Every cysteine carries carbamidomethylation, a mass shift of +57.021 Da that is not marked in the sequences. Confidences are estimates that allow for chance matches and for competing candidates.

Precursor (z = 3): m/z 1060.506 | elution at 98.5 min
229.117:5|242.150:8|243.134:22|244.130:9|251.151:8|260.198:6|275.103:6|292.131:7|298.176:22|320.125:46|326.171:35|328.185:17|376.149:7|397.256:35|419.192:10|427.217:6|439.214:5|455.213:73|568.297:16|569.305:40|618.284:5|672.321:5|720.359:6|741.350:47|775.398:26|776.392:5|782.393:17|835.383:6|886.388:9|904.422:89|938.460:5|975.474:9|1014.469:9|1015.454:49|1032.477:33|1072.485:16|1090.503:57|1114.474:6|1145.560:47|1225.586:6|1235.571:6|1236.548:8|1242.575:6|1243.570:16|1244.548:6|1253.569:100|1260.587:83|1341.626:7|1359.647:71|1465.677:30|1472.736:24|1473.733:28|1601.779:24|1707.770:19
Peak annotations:
y2: 260.198
y3: 397.256
y5: 569.305
y7: 741.350
y8: 904.422
y9: 1032.477
y10: 1145.560
y11: 1260.587
y12: 1359.647
y13: 1472.736
y14: 1601.779
b3: 320.125
b4: 419.192
b7: 775.398
b9: 975.474
b10: 1090.503
b11: 1253.569
b15: 1707.770
y9-H2O: 1014.469
y9-NH3: 1015.454
y11-H2O: 1242.575
y11-NH3: 1243.570
b10-H2O: 1072.485
b11-H2O: 1235.571
b11-NH3: 1236.548
b11-H2O²⁺: 618.284
a3: 292.131
DI internal: 229.117
IQ internal: 242.150
IE internal: 243.134
DK internal: 244.130
HL internal: 251.151
PDI internal: 326.171
IVD internal: 328.185
DYP internal: 376.149
PDIE internal: 455.213
PDIEI internal: 568.297
y13 iso1: 1473.733
Ranking:
#1 DGFVDKIEADYPDIEIVDIQYGDGDHLK, probability 0.99
Mods: none
Monoisotopic mass: 3178.4983 Da
Matched intensity: 88%
Observed mass: 3178.496 Da
Order taken from the database: D1-F3, D5-I7, E8-A9, P12-I14, G22-D23, G24-D25, L27-K28

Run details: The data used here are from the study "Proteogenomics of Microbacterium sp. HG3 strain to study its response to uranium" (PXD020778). The sample under study is from Microbacterium sp. Sample conditions: strain: HG3. Peptides were produced with trypsin as the protease. The measurements were made on Q Exactive HF.